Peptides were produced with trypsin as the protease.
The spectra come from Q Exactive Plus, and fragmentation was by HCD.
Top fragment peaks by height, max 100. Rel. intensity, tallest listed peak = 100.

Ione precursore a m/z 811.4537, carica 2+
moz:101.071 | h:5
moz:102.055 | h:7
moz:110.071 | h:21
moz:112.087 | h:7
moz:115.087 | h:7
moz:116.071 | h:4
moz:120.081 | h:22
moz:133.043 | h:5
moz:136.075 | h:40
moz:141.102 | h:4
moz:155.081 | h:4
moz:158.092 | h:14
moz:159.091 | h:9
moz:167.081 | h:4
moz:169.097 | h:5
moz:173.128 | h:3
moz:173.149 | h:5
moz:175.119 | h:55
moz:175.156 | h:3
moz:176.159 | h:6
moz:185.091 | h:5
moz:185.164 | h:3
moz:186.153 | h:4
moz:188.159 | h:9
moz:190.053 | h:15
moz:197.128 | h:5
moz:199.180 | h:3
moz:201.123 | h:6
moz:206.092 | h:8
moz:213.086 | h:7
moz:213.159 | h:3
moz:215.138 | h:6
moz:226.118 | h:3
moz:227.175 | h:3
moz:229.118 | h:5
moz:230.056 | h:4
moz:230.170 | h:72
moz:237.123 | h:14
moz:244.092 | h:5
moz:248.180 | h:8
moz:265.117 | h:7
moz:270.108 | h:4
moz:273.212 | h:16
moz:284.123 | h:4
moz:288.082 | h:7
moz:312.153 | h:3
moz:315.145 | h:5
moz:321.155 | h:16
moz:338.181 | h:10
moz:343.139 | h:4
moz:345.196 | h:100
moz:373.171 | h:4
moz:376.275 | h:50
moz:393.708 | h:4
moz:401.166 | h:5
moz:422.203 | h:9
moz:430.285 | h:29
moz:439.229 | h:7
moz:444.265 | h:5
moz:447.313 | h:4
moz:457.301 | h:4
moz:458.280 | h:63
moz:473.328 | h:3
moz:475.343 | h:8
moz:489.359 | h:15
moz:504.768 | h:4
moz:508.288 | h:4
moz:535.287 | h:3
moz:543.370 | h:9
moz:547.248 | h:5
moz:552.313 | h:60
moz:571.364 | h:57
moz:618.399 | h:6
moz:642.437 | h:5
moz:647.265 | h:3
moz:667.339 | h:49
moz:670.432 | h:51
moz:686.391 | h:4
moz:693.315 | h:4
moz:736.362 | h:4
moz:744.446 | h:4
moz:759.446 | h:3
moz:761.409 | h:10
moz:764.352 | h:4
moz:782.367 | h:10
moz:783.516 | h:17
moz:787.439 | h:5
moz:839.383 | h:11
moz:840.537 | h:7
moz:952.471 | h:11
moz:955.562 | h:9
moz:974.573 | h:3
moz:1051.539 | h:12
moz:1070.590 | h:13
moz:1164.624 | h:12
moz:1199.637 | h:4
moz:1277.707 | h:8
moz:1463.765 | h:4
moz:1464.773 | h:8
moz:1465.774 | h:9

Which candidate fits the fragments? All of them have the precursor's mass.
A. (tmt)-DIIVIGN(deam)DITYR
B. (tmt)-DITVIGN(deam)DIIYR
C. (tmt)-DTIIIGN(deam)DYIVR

A, namely (tmt)-DIIVIGN(deam)DITYR. The matched b and y ions number 19 for A, 6 for B and 3 for C.

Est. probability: 0.99
Marked peaks: 112.087: immonium R-NH3, 136.075: immonium Y, 158.092: y1-NH3, 175.119: y1, 185.164: int(IV-CO), 197.128: int(IT-H2O), 199.180: int(II-CO), 201.123: int(DI-CO), 213.159: int(IV), 215.138: int(IT), 227.175: int(II), 229.118: int(DI), 230.170: tag ion, 237.123: int(TY-CO), 265.117: int(TY), 288.082: int(GN(deam)D), 321.155: y2-NH3, 338.181: y2, 345.196: b1, 401.166: int(IGN(deam)D), 422.203: y3-NH3, 430.285: a2, 439.229: y3, 458.280: b2, 535.287: y4-NH3, 543.370: a3, 552.313: y4, 571.364: b3, 642.437: a4, 667.339: y5, 670.432: b4, 764.352: y6-H2O, 782.367: y6, 783.516: b5, 839.383: y7, 840.537: b6, 952.471: y8, 955.562: b7, 1051.539: y9, 1070.590: b8, 1164.624: y10, 1277.707: y11